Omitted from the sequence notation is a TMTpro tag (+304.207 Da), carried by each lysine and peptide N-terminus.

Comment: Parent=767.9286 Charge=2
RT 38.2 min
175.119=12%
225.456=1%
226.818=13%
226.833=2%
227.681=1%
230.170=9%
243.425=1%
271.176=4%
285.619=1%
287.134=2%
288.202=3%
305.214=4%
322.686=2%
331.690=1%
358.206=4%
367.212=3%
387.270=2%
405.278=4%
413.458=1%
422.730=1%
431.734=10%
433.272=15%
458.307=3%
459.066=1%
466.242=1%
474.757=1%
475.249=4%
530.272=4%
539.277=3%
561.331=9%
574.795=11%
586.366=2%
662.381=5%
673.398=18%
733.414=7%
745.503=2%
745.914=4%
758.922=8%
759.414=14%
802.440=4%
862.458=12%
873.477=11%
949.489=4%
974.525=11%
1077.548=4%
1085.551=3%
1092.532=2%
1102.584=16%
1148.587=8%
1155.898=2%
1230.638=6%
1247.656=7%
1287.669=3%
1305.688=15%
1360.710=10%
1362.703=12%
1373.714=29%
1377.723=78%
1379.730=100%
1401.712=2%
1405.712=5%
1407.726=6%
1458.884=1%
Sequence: QQTAESQAVIR
ID confidence: 99%
Alternative assignments: none found
Molecular formula: C58[13C]7H112N18[15N]2O22; Monoisotopic mass: 1533.8436 Da; Share of listed intensity explained: 35%; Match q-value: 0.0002
Identified fragments:
* 673.398 = y6
* 1102.584 = y10
* 433.272 = b1
* 759.414 = parent-NH3++
* 862.458 = b5
* 175.119 = y1
* 974.525 = y9
* 873.477 = y8
* 561.331 = b2
* 1148.587 = b8
* 758.922 = parent-H2O++
* 1247.656 = b9
* 733.414 = b4
* 662.381 = b3
* 1077.548 = b7
* 405.278 = a1
* 305.214 = intact tag
* 949.489 = b6
* 271.176 = y2-NH3
* 802.440 = y7
* 458.307 = y4
* 1085.551 = y10-NH3
* 288.202 = y2
* 287.134 = internal-SQA
* 586.366 = y5
* 387.270 = y3

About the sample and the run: The proteins were cleaved with trypsin. Acquisition instrument: Orbitrap Fusion Lumos.